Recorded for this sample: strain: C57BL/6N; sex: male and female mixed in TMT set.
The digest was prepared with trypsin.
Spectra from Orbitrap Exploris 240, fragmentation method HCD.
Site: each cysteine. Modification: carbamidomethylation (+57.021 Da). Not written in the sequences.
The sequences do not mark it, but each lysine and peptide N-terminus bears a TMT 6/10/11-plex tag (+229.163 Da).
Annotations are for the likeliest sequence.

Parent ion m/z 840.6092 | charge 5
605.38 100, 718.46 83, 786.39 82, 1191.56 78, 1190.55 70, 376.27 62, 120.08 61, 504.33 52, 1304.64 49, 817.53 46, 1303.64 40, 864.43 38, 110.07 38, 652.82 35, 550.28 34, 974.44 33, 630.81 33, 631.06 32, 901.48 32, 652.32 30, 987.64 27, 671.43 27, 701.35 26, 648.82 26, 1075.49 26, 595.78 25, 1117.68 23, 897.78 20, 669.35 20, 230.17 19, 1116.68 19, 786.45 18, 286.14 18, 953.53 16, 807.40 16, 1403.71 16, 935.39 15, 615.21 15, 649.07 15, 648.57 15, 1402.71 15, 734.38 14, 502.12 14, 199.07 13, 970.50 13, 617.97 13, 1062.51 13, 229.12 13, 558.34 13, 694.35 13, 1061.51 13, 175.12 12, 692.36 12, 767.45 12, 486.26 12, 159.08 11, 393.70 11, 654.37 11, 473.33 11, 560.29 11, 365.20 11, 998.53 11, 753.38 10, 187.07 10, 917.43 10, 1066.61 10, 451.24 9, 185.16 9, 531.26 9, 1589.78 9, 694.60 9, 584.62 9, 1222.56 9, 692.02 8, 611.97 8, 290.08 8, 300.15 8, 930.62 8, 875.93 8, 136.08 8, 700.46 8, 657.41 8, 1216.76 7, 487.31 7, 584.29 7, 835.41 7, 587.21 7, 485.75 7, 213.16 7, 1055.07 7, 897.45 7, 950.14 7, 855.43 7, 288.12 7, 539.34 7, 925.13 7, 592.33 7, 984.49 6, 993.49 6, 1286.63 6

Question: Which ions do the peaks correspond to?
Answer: {"786.39": "y6+", "120.08": "imm. F", "864.43": "b21+++", "110.07": "imm. H", "974.44": "y8+", "701.35": "b16+++", "1075.49": "y9+", "897.78": "b22+++ isotope", "669.35": "b10++", "230.17": "tag ion", "286.14": "int DAV", "807.40": "b12++", "734.38": "b17+++", "617.97": "b14+++", "175.12": "y1+", "393.70": "y6++", "560.29": "y4+", "753.38": "b18+++", "917.43": "y7+", "584.62": "b13+++ isotope", "1222.56": "y10+", "875.93": "b13++", "584.29": "b13+++", "897.45": "b22+++", "950.14": "b24+++", "288.12": "int TGE"}

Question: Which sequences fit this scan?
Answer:
  ERPEISPPSDFEHTIHVGFDAVTGEFTGMPEQWAR	near certain, 98%
Another precursor seems to contribute: LGGTIDDCELVEGLVLTQK (3+), giving y1+ 376.27, y2+ 504.33, b4+ 558.34, y3+ 605.38, b5+ 671.43, y4+ 718.46, b6+ 786.45, y5+ 817.53, b7+ 901.48, y6+ 930.62, y7+ 987.64, b8+ 1061.51, y8+ 1116.68, b9+ 1190.55, b10+ 1303.64, b11+ 1402.71